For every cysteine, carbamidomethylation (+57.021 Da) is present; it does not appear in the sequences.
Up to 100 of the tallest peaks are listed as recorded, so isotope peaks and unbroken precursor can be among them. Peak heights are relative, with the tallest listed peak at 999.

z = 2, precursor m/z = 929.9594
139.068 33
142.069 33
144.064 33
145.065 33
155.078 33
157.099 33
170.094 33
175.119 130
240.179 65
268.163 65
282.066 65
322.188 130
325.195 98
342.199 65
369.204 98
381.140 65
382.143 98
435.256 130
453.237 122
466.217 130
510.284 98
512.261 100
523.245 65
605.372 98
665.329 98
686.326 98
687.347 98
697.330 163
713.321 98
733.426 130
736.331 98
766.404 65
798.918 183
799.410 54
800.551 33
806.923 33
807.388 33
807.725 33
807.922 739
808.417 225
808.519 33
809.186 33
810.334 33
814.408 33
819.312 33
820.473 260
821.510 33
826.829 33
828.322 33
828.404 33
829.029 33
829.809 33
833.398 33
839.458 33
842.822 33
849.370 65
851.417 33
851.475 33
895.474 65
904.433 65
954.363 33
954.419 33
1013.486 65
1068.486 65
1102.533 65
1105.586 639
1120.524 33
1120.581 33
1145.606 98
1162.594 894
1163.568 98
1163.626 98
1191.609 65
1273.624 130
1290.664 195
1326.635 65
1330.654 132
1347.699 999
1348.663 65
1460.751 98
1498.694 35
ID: EDPGLGQGPGMSQGILFR
How sure: 0.99
Mods: none
Formula: C80H127N23O26S
Mass error: -0.0 ppm
Explained intensity: 60%
Bond coverage: 11 of 17
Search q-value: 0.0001
Neutral mass: 1857.904 Da
Order taken from the database: E1-D2, P3-G4, P9-M11, G14-L16
Matched peaks:
175.119,y1
268.163,int. PGL
322.188,y2
381.140,b4-H2O
605.372,y5
665.329,y13-H2O++
733.426,y6
736.331,b8-H2O
798.918,y16-H2O++
799.410,y16-NH3++
807.922,y16++
808.417,y16++ M+1
820.473,y7
1105.586,y10
1162.594,y11
1273.624,y12-NH3
1290.664,y12
1330.654,y13-NH3
1347.699,y13
1460.751,y14

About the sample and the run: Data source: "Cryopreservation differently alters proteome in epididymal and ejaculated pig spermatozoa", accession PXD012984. The origin of the sample is Sus scrofa domesticus. Sample conditions: material: spermatozoa. Peptides were generated by digestion with trypsin. Spectra were acquired on TripleTOF 5600.